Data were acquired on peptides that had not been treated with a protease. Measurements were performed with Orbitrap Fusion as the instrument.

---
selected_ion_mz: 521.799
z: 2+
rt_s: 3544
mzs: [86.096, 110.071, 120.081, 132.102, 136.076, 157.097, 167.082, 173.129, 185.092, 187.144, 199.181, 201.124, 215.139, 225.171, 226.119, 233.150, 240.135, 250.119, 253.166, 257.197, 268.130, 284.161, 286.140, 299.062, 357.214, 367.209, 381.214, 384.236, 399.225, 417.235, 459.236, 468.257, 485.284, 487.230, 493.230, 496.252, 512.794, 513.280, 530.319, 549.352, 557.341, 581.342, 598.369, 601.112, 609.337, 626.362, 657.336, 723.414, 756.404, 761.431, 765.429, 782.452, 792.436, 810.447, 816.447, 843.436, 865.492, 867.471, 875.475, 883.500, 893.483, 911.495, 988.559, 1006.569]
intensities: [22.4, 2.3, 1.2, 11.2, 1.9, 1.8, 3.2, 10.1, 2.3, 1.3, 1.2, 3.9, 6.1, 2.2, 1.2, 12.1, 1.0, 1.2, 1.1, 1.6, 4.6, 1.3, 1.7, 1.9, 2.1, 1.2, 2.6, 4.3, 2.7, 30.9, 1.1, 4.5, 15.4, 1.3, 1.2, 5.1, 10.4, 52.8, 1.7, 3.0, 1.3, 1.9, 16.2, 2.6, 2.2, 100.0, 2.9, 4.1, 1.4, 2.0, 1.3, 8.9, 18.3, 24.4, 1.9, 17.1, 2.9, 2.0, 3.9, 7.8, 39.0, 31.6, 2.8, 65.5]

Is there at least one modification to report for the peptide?
No, nothing to report.

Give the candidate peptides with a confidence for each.
RLNELPSTL
Probability correct: 0.99
Next best: n/a

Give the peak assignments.
imm L/I 86.096
y1+ 132.102
internal-PS-CO 157.097
internal-PS-H2O 167.082
internal-PS 185.092
y2-H2O+ 215.139
y2+ 233.150
b2-NH3+ 253.166
internal-PST-H2O 268.130
internal-PST 286.140
b3-NH3+ 367.209
b3+ 384.236
y4-H2O+ 399.225
y4+ 417.235
a4+ 485.284
b4-NH3+ 496.252
precursor-H2O++ 512.794
b4+ 513.280
y5+ 530.319
a5+ 598.369
b5-NH3+ 609.337
b5+ 626.362
b6+ 723.414
a7+ 782.452
b7-H2O+ 792.436
b7+ 810.447
a8+ 883.500
b8-H2O+ 893.483
b8+ 911.495